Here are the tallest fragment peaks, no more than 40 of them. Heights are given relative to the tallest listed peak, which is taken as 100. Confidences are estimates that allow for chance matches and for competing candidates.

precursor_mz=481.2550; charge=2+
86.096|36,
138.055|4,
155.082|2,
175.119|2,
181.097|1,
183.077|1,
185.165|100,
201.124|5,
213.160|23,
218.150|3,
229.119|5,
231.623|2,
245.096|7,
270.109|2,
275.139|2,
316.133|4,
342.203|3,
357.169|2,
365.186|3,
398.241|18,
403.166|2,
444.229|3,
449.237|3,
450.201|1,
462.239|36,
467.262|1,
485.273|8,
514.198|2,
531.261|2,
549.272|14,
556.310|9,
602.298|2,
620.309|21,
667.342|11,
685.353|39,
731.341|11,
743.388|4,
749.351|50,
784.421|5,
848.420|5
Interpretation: LVEASPM[+15.9949]AK (0.99)
Mods: oxidation on M7 | Theoretical neutral mass: 960.4950 Da | Precursor mass error: +0.4 ppm | Intensity explained: 92% | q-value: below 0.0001 | From protein: Protein RETICULATA, chloroplastic (KIW84_034296, A0A9D4Y2F9) | Protein positions: 404-412 | Precursor neutral mass: 960.495 Da
Matched peaks: 185.165 -> a2, 749.351 -> y7, 685.353 -> y7-CH4SO, 86.096 -> imm L/I, 462.239 -> y4, 213.160 -> b2, 620.309 -> y6, 398.241 -> y4-CH4SO, 549.272 -> y5, 731.341 -> y7-H2O, 556.310 -> y6-CH4SO, 485.273 -> y5-CH4SO, 245.096 -> int PM[+15.9949], 848.420 -> y8, 201.124 -> y2-NH3, 229.119 -> int VE, 784.421 -> y8-CH4SO, 316.133 -> int PM[+15.9949]A, 218.150 -> y2, 342.203 -> b3, 365.186 -> y3, 444.229 -> y4-H2O, 275.139 -> y5 2+, 602.298 -> y6-H2O, 231.623 -> y4 2+, 403.166 -> int ASPM[+15.9949], 531.261 -> y5-H2O

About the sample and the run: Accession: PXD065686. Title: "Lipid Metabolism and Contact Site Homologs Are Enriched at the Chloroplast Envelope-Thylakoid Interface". The sample was sourced from Lathyrus oleraceus. Recorded for this sample: material: chloroplast membrane fraction; extract: sucrose gradient membrane fraction, in-gel tryptic digest. Protease for the digest: trypsin. Which instrument? Orbitrap Eclipse.